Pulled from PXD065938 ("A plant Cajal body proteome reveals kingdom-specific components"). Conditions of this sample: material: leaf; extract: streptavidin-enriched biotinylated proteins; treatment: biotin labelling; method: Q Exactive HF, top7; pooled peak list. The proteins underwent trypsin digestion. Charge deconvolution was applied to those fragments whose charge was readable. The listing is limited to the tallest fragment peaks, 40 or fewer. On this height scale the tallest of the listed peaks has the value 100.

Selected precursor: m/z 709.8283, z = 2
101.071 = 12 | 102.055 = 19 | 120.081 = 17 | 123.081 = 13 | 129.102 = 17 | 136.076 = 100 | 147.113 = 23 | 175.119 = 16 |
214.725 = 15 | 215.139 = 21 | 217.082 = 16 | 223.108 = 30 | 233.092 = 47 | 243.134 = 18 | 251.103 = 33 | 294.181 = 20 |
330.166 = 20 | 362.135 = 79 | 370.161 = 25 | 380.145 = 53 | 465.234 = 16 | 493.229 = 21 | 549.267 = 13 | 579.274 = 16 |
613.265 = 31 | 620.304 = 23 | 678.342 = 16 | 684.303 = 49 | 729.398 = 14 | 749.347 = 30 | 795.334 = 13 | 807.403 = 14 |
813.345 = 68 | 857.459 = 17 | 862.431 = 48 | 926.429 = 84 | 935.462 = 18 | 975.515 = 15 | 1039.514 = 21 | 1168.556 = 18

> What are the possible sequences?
{"YSEILEAGM[+15.9949]DFK": "99%"}

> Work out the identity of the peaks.
147.11	y1+
294.18	y2+
613.27	y5+
684.30	y6+
813.35	y7+
926.43	y8+
1039.51	y9+
1168.56	y10+
251.10	b2+
380.15	b3+
493.23	b4+
129.10	y1-H2O+
549.27	y5-CH4SO+
620.30	y6-CH4SO+
749.35	y7-CH4SO+
795.33	y7-H2O+
862.43	y8-CH4SO+
975.52	y9-CH4SO+
233.09	b2-H2O+
362.14	b3-H2O+
223.11	a2+
465.23	a4+
215.14	int EI-CO
217.08	int SE
243.13	int EI
330.17	int SEI
102.06	Imm-E
120.08	Imm-F
136.08	Imm-Y